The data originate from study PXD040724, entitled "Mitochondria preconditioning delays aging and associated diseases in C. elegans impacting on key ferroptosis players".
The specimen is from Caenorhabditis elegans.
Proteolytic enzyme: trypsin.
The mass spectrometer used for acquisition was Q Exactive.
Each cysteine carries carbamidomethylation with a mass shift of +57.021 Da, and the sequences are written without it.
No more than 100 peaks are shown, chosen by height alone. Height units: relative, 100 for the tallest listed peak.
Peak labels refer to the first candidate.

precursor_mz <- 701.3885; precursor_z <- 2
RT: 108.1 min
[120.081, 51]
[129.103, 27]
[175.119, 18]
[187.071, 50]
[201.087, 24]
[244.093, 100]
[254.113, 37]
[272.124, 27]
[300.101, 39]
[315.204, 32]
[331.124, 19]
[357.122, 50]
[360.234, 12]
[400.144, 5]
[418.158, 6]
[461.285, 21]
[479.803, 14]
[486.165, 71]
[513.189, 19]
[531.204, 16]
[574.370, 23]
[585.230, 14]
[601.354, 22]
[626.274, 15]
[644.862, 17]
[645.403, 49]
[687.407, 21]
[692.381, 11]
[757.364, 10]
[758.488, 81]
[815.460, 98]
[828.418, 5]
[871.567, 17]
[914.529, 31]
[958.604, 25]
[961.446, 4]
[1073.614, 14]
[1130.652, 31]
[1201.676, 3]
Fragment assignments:
mz,ion
175.119,y1
360.234,y3
461.285,y4
574.370,y5
645.403,y6
758.488,y7
871.567,y8
958.604,y9
479.803,y9++
1073.614,y10
1130.652,y11
1201.676,y12
601.354,y12++
644.862,y13++
201.087,b2
272.124,b3
531.204,b6
757.364,b8
828.418,b9
254.113,b3-H2O
513.189,b6-H2O
626.274,b7-H2O
692.381,parent-H2O++
244.093,internal AGD
331.124,internal SAGD
Putative peptide: [Acetyl]-ASAGDSILALTGKR
Confidence in the match: firm
Formula: C59H104N18O21
Mass error: +0.1 ppm
Share of listed intensity explained: 56%
Bonds covered: 12 of 13
Organism: Caenorhabditis elegans
Observed mass: 1400.762 Da
Residues whose order the peaks leave open: G12-K13